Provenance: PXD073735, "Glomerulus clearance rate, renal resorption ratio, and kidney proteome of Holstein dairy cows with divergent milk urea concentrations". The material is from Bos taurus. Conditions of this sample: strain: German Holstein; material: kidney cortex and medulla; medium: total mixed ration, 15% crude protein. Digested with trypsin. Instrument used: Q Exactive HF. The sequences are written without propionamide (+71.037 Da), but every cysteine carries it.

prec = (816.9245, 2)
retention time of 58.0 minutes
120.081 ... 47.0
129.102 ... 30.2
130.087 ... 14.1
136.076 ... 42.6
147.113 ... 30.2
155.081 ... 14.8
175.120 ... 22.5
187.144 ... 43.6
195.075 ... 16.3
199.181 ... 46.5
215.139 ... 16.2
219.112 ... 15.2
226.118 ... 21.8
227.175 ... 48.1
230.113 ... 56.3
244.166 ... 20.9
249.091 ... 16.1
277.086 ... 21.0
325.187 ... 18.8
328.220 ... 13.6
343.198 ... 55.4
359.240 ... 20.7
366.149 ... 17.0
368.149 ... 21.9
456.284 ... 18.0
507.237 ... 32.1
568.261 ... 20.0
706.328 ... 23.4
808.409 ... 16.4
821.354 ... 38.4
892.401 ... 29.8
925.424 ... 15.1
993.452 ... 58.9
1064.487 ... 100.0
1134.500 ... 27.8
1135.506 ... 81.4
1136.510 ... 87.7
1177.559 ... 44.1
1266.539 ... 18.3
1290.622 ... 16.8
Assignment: ILTQLATADAQCWK (99%)
Modified residues: only the fixed ones | Chemical formula: C72H117N19O22S | Calculated mass: 1631.8341 Da | Error: +0.2 ppm | Explained intensity: 48% | Backbone bonds with an ion: 10 of 13 | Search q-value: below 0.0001 | Taxon: Bos taurus | Neutral mass: 1631.834 Da
Fragment assignments: 1064.487: y9, 993.452: y8, 343.198: internal LTQ, 227.175: b2, 199.181: a2, 1177.559: y10, 821.354: y6, 507.237: y3, 147.113: y1, 129.102: y1-H2O, 892.401: y7, 706.328: y5, 325.187: internal LTQ-H2O, 456.284: b4, 808.409: precursor-NH3^2, 130.087: y1-NH3, 328.220: b3